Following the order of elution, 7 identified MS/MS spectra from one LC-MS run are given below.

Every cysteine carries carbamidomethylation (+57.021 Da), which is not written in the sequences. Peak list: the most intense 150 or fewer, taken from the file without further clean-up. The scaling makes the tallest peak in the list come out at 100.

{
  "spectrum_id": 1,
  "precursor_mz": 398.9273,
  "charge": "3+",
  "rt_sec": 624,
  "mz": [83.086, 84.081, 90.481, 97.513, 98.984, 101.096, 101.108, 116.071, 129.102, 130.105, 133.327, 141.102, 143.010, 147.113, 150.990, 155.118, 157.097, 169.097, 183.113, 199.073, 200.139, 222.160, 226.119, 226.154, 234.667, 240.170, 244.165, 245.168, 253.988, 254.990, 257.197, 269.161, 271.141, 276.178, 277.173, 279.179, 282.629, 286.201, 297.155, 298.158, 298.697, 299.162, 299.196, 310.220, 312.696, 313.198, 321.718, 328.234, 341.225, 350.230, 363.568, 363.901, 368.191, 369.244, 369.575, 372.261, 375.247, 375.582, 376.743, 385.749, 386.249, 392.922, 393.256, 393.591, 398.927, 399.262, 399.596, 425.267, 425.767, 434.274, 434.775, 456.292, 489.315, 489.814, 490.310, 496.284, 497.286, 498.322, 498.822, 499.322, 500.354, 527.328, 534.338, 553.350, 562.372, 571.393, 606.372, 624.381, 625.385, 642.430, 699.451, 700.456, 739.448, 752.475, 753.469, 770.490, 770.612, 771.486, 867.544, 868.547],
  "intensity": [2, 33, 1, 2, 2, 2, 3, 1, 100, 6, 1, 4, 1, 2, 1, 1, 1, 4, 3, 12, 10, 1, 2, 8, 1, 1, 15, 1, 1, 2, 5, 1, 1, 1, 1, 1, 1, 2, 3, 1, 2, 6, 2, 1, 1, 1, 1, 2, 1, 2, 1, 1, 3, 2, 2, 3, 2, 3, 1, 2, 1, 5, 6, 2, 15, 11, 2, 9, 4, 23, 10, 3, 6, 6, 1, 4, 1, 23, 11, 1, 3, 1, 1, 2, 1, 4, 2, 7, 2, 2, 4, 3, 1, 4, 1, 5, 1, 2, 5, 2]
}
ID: AKKPAGAAKKPK - 99%
Labelled peaks: 147.113 y1 | 244.165 y2 | 372.261 y3 | 500.354 y4 | 571.393 y5 | 286.201 y5(2+) | 642.430 y6 | 321.718 y6(2+) | 699.451 y7 | 350.230 y7(2+) | 770.490 y8 | 385.749 y8(2+) | 867.544 y9 | 434.274 y9(2+) | 498.322 y10(2+) | 562.372 y11(2+) | 375.247 y11(3+) | 200.139 b2 | 328.234 b3 | 553.350 b6 | 277.173 b6(2+) | 624.381 b7 | 312.696 b7(2+) | 129.102 y1-H2O | 226.154 y2-H2O | 183.113 b2-NH3 | 310.220 b3-H2O | 606.372 b7-H2O | 392.922 precursor-H2O(3+) | 393.256 precursor-NH3(3+) | 398.927 precursor(3+) | 226.119 PAG internal | 271.141 AGAA internal | 297.155 PAGA internal | 368.191 PAGAA internal | 496.284 PAGAAK internal | 84.081 imm K-NH3 | 101.108 imm K | 130.105 y1-H2O iso1 | 245.168 y2 iso1 | 298.158 PAGA internal iso1 | 386.249 y8(2+) iso1 | 393.591 precursor-NH3(3+) iso1 | 399.262 precursor(3+) iso1 | 399.596 precursor(3+) iso2 | 434.775 y9(2+) iso1 | 497.286 PAGAAK internal iso1 | 498.822 y10(2+) iso1 | 499.322 y10(2+) iso2 | 625.385 b7 iso1 | 700.456 y7 iso1 | 771.486 y8 iso1 | 868.547 y9 iso1

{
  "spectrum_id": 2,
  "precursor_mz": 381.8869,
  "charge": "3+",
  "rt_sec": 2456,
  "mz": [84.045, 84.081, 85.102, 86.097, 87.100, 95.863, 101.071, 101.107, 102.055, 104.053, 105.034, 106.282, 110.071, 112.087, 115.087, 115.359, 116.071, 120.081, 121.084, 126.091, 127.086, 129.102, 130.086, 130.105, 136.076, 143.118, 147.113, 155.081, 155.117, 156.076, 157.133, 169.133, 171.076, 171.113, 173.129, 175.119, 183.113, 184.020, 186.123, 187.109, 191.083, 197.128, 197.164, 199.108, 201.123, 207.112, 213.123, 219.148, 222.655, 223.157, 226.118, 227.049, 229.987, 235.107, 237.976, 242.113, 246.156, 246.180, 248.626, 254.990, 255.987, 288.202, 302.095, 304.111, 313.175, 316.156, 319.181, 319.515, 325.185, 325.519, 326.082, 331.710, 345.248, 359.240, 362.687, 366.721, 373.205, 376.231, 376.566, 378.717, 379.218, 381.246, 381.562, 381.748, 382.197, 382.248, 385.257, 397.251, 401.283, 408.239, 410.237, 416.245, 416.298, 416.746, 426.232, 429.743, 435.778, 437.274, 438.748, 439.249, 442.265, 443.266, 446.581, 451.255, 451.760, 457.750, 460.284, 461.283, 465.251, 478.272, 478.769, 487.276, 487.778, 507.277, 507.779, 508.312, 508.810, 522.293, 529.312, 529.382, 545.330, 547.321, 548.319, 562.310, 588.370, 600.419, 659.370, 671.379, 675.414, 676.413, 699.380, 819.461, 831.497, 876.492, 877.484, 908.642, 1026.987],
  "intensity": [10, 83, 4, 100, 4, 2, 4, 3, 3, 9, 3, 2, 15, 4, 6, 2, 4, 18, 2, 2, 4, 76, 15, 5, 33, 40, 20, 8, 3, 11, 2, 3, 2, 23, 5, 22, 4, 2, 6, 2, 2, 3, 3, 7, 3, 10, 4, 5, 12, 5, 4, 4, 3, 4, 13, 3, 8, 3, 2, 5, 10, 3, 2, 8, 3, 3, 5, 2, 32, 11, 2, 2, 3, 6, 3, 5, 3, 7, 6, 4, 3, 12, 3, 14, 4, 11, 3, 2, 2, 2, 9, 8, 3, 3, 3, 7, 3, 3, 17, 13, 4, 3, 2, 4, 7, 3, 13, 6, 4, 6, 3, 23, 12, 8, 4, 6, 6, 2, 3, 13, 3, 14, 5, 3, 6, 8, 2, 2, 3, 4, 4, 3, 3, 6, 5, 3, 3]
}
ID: GLPGSGKSTLAR - 99%
Labelled peaks: 175.119 y1 | 246.156 y2 | 359.240 y3 | 460.284 y4 | 547.321 y5 | 675.414 y6 | 366.721 y7(2+) | 819.461 y8 | 410.237 y8(2+) | 876.492 y9 | 438.748 y9(2+) | 487.276 y10(2+) | 171.113 b2 | 325.185 b4 | 529.312 y5-H2O | 429.743 y9-H2O(2+) | 478.272 y10-H2O(2+) | 143.118 a2 | 242.113 PGS internal | 373.205 STLA internal | 84.081 imm K-NH3 | 86.097 imm L/I | 101.107 imm K | 112.087 imm R-NH3 | 87.100 imm L/I iso1 | 439.249 y9(2+) iso1 | 478.769 y10-H2O(2+) iso1 | 487.778 y10(2+) iso1

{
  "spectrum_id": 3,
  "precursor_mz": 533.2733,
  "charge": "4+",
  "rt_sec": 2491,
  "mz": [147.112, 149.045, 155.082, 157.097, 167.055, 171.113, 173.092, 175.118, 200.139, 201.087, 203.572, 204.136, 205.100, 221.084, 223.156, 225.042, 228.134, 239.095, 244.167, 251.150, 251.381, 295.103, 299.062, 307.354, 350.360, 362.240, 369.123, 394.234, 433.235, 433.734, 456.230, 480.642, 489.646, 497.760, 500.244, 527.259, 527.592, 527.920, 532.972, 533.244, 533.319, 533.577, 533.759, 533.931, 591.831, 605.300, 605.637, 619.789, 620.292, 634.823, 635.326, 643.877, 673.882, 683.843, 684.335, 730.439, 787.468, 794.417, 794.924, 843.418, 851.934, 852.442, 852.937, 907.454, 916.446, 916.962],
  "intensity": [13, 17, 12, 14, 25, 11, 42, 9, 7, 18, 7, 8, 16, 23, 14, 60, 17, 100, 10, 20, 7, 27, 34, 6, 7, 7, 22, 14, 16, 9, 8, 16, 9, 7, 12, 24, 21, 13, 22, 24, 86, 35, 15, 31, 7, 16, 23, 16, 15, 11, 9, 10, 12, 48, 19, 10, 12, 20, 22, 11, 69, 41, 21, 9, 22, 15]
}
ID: GAVAEDGDELRTEPEAKKSK - 90%
Labelled peaks: 147.112 y1 | 362.240 y3 | 787.468 y7 | 394.234 y7(2+) | 643.877 y11(2+) | 794.417 y14(2+) | 851.934 y15(2+) | 916.446 y16(2+) | 228.134 b3 | 843.418 y15-NH3(2+) | 907.454 y16-H2O(2+) | 200.139 a3 | 794.924 y14(2+) iso1 | 852.442 y15(2+) iso1 | 852.937 y15(2+) iso2

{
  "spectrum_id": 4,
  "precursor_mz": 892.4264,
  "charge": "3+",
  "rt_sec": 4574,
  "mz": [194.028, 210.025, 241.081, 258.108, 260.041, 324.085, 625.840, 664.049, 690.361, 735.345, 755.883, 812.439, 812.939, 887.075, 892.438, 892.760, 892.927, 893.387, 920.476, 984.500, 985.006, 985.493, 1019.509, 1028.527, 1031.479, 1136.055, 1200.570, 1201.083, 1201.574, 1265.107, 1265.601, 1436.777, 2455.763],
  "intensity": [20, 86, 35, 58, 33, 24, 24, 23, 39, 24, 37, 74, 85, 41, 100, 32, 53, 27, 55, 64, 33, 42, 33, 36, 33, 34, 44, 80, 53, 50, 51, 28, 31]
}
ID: GRPKKLEKEEEEGISQESSEEEQ - 90%
Labelled peaks: 755.883 b13(2+) | 812.439 b14(2+) | 984.500 b17(2+) | 1136.055 b20(2+) | 1200.570 b21(2+) | 1265.107 b22(2+) | 258.108 y2-H2O | 1019.509 b18-NH3(2+) | 812.939 b14(2+) iso1 | 985.006 b17(2+) iso1 | 1265.601 b22(2+) iso1

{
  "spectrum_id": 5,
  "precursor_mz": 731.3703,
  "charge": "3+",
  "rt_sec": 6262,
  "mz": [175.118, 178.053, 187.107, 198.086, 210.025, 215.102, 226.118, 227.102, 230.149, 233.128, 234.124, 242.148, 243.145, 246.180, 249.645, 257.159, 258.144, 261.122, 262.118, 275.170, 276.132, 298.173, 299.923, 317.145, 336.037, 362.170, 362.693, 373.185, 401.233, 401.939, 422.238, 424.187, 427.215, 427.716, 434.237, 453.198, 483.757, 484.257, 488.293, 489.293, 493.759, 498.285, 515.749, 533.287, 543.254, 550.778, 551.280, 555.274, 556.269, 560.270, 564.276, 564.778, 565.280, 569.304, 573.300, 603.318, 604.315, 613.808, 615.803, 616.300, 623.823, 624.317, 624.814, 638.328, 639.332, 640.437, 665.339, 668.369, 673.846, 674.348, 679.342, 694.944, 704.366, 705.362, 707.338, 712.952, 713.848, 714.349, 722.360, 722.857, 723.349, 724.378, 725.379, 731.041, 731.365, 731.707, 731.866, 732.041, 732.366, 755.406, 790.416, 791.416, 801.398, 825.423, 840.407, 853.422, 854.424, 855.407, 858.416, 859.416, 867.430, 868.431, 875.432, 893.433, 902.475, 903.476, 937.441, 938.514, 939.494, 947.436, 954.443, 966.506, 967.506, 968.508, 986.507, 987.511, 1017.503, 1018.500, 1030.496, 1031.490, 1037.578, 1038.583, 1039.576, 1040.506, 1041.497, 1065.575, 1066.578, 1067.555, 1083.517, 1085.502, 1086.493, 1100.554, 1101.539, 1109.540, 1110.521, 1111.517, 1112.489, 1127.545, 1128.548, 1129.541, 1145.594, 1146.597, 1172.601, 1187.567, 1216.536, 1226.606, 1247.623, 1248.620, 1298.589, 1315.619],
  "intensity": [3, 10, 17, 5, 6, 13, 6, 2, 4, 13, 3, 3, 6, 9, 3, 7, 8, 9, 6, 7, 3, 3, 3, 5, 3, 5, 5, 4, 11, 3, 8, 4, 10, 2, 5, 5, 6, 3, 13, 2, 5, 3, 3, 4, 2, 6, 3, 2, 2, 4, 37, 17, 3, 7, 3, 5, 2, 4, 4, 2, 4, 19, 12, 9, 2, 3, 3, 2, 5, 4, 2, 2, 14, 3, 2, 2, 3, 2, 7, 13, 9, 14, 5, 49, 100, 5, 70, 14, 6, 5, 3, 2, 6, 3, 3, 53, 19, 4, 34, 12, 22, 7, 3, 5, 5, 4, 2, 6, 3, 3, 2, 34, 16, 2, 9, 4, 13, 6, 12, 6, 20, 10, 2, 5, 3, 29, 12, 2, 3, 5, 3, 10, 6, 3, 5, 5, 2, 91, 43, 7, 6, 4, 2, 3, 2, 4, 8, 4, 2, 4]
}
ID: RMLPPEELVPYYTDAKNR - 90%
Labelled peaks: 175.118 y1 | 488.293 y4 | 603.318 y5 | 704.366 y6 | 867.430 y7 | 1030.496 y8 | 515.749 y8(2+) | 1127.545 y9 | 564.276 y9(2+) | 1226.606 y10 | 613.808 y10(2+) | 679.342 y17(3+) | 401.233 b3 | 498.285 b4 | 249.645 b4(2+) | 298.173 b5(2+) | 724.378 b6 | 362.693 b6(2+) | 853.422 b7 | 427.215 b7(2+) | 966.506 b8 | 483.757 b8(2+) | 1065.575 b9 | 533.287 b9(2+) | 1109.540 y9-H2O | 1110.521 y9-NH3 | 555.274 y9-H2O(2+) | 1145.594 b10-NH3 | 573.300 b10-NH3(2+) | 825.423 a7 | 938.514 a8 | 1037.578 a9 | 227.102 PE internal | 233.128 PY-CO internal | 243.145 KN internal | 261.122 PY internal | 424.187 PYY internal | 453.198 PPEE internal | 427.716 b7(2+) iso1 | 484.257 b8(2+) iso1 | 489.293 y4 iso1 | 564.778 y9(2+) iso1 | 565.280 y9(2+) iso2 | 725.379 b6 iso1 | 854.424 b7 iso1 | 868.431 y7 iso1 | 967.506 b8 iso1 | 968.508 b8 iso2 | 1031.490 y8 iso1 | 1038.583 a9 iso1 | 1066.578 b9 iso1 | 1111.517 y9-NH3 iso1 | 1128.548 y9 iso1 | 1146.597 b10-NH3 iso1

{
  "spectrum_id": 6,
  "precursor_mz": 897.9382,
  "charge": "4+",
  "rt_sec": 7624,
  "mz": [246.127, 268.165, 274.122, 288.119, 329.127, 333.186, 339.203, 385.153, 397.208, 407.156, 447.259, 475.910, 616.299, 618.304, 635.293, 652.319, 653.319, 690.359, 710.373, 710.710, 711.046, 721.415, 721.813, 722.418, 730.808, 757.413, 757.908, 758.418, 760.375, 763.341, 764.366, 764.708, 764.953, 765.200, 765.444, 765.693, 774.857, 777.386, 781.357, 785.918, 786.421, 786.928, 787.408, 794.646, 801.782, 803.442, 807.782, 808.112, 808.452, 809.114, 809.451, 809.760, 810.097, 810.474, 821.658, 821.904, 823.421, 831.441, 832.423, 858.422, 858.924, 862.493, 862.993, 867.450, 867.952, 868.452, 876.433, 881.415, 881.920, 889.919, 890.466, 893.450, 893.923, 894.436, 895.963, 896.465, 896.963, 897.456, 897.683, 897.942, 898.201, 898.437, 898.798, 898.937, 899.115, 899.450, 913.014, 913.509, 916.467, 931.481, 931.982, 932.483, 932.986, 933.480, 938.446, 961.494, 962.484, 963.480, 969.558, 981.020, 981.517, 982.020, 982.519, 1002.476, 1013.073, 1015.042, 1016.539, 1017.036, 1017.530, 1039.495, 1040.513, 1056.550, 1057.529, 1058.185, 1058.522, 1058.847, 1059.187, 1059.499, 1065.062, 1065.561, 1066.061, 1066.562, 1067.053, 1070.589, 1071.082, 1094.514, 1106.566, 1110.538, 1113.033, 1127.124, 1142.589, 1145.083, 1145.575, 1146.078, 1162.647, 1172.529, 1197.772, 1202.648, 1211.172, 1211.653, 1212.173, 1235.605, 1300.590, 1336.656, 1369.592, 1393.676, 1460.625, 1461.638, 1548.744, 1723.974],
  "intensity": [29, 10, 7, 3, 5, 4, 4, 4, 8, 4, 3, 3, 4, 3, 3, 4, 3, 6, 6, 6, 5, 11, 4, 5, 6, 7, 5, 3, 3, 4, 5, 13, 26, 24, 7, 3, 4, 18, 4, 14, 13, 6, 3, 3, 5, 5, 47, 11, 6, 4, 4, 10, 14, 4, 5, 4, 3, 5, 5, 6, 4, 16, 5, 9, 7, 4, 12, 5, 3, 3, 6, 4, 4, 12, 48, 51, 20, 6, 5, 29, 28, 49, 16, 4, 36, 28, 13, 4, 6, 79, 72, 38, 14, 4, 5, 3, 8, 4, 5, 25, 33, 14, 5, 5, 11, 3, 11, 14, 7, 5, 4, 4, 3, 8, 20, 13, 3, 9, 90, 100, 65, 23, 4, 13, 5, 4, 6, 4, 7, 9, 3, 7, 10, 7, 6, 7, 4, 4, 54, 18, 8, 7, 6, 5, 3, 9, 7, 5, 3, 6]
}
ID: EICSKYIYDQCPAVAGYGPIEQLPDYNRIR - 90%
Labelled peaks: 721.415 y5 | 757.413 y12(2+) | 785.918 y13(2+) | 867.450 y14(2+) | 895.963 y15(2+) | 931.481 y16(2+) | 981.020 y17(2+) | 1016.539 y18(2+) | 1065.062 y19(2+) | 710.373 y19(3+) | 1145.083 y20(2+) | 618.304 b5 | 781.357 b6 | 894.436 b7 | 1172.529 b9 | 1300.590 b10 | 1460.625 b11 | 730.808 b11(2+) | 916.467 y7-NH3 | 1056.550 y19-NH3(2+) | 385.153 b3-H2O | 763.341 b6-H2O | 876.433 b7-H2O | 1039.495 b8-H2O | 721.813 b11-H2O(2+) | 893.450 precursor-H2O(4+) | 897.942 precursor(4+) | 268.165 PAV internal | 329.127 CPA internal | 339.203 QLP internal | 397.208 GPIE internal | 407.156 YDQ internal | 710.710 y19(3+) iso1 | 711.046 y19(3+) iso2 | 722.418 y5 iso1 | 757.908 y12(2+) iso1 | 786.421 y13(2+) iso1 | 786.928 y13(2+) iso2 | 867.952 y14(2+) iso1 | 868.452 y14(2+) iso2 | 896.465 y15(2+) iso1 | 896.963 y15(2+) iso2 | 931.982 y16(2+) iso1 | 932.483 y16(2+) iso2 | 932.986 y16(2+) iso3 | 981.517 y17(2+) iso1 | 982.020 y17(2+) iso2 | 982.519 y17(2+) iso3 | 1017.036 y18(2+) iso1 | 1017.530 y18(2+) iso2 | 1065.561 y19(2+) iso1 | 1066.061 y19(2+) iso2 | 1066.562 y19(2+) iso3 | 1145.575 y20(2+) iso1 | 1146.078 y20(2+) iso2 | 1461.638 b11 iso1

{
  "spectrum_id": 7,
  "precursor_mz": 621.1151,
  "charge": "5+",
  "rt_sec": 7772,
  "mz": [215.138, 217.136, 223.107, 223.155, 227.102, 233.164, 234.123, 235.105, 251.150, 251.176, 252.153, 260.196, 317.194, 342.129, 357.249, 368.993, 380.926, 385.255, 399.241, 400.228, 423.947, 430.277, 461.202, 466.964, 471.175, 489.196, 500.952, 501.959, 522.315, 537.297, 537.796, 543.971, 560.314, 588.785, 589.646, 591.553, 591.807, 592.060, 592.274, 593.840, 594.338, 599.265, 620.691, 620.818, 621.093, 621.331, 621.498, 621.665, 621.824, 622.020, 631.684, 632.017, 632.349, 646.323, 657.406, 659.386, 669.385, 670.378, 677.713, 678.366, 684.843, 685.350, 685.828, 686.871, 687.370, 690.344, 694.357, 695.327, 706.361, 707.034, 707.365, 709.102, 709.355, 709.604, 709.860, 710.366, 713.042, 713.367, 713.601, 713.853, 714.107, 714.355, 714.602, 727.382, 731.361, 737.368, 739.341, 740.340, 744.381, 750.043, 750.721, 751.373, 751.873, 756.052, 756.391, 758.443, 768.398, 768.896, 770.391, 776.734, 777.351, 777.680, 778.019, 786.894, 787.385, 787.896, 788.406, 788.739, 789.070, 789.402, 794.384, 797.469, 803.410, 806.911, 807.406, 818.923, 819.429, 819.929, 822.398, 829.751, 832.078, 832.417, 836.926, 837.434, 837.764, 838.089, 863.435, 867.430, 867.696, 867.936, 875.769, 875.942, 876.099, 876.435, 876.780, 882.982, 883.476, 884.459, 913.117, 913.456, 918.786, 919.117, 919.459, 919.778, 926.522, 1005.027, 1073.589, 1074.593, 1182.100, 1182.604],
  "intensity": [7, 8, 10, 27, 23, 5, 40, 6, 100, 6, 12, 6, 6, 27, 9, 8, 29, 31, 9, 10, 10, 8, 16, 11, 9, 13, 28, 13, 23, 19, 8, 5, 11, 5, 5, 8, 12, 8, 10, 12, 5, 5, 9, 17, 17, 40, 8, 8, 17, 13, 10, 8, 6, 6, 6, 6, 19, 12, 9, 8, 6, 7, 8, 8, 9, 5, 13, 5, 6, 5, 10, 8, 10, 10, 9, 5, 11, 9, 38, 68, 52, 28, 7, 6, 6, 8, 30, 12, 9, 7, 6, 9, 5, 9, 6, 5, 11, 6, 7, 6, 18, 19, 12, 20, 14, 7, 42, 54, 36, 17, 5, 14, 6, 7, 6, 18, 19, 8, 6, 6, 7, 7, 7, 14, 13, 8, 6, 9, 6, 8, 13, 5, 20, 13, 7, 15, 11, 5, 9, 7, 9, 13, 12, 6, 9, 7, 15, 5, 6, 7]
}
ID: LHPEDFPEEDKKTYGEIFEKFHPIR - 99%
Labelled peaks: 385.255 y3 | 522.315 y4 | 669.385 y5 | 797.469 y6 | 399.241 y6(2+) | 926.522 y7 | 1073.589 y8 | 537.297 y8(2+) | 593.840 y9(2+) | 686.871 y11(2+) | 768.398 y12(2+) | 818.923 y13(2+) | 882.982 y14(2+) | 631.684 y15(3+) | 713.042 y17(3+) | 756.052 y18(3+) | 1182.100 y19(2+) | 788.406 y19(3+) | 837.434 y20(3+) | 875.769 y21(3+) | 918.786 y22(3+) | 251.150 b2 | 592.274 b5 | 739.341 b6 | 678.366 y11-NH3(2+) | 223.155 a2 | 342.129 PED internal | 471.175 PEED internal | 489.196 PEDF internal | 599.265 PEEDK internal | 252.153 b2 iso1 | 537.796 y8(2+) iso1 | 594.338 y9(2+) iso1 | 632.017 y15(3+) iso1 | 632.349 y15(3+) iso2 | 687.370 y11(2+) iso1 | 740.340 b6 iso1 | 756.391 y18(3+) iso1 | 768.896 y12(2+) iso1 | 788.739 y19(3+) iso1 | 789.070 y19(3+) iso2 | 789.402 y19(3+) iso3 | 819.429 y13(2+) iso1 | 819.929 y13(2+) iso2 | 837.764 y20(3+) iso1 | 876.099 y21(3+) iso1 | 876.435 y21(3+) iso2 | 883.476 y14(2+) iso1 | 919.117 y22(3+) iso1 | 919.459 y22(3+) iso2 | 1074.593 y8 iso1 | 1182.604 y19(2+) iso1

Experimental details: Species in the dataset: Homo sapiens and Mus musculus. For digestion, trypsin was used. What were the spectra measured on? Q Exactive.